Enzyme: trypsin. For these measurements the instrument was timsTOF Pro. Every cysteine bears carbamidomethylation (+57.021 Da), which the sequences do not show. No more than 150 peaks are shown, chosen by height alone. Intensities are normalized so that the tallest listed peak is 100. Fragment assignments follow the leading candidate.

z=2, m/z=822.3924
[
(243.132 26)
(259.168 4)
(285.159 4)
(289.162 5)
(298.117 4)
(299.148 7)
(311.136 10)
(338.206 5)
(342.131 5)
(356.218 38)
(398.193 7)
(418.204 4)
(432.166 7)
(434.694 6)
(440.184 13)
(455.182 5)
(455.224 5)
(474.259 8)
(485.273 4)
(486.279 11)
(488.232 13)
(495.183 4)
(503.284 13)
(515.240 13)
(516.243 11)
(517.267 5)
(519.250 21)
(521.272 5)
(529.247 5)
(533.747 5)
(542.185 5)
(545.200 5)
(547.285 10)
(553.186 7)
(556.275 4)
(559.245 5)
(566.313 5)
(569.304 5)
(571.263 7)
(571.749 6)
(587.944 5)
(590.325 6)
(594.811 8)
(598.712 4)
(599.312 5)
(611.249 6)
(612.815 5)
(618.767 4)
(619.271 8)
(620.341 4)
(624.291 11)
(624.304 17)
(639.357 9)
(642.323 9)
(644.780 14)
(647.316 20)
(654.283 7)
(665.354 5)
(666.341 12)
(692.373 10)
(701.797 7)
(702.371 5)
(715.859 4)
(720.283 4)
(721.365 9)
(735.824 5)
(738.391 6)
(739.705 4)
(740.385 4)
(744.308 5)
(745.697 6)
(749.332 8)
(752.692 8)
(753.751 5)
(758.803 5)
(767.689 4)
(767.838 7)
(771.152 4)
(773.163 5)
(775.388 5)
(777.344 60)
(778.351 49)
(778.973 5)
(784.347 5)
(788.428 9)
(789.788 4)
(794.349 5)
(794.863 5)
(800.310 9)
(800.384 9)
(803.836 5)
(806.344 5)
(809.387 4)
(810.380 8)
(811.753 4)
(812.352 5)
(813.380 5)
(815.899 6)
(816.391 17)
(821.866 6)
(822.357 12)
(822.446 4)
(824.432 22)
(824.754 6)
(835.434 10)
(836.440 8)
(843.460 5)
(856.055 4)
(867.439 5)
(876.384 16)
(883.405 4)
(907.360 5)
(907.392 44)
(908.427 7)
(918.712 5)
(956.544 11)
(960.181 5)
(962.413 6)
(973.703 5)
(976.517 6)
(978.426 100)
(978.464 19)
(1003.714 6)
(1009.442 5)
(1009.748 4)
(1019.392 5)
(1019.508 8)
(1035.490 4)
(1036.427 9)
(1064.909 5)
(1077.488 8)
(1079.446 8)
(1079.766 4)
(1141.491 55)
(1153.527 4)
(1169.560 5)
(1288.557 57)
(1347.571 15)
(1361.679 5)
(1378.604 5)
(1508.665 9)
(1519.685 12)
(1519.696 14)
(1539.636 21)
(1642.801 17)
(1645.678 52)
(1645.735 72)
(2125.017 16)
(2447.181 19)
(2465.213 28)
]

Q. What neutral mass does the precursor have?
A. Computed: 1642.770 Da. Method: (m/z − 1.00728) × 2.

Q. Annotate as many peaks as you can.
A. 243.132 b2, 289.162 y2, 338.206 b3-H2O, 356.218 b3, 418.204 y3, 485.273 b4-H2O, 503.284 b4, 519.250 y4, 644.780 y10++, 647.316 y5, 666.341 b5, 813.380 p-H2O++, 907.392 y7, 978.426 y8, 1141.491 y9, 1288.557 y10

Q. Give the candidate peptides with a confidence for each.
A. {"ELIFYAEMQTENR": "99%"}

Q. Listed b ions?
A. b2, b3, b4 and b5.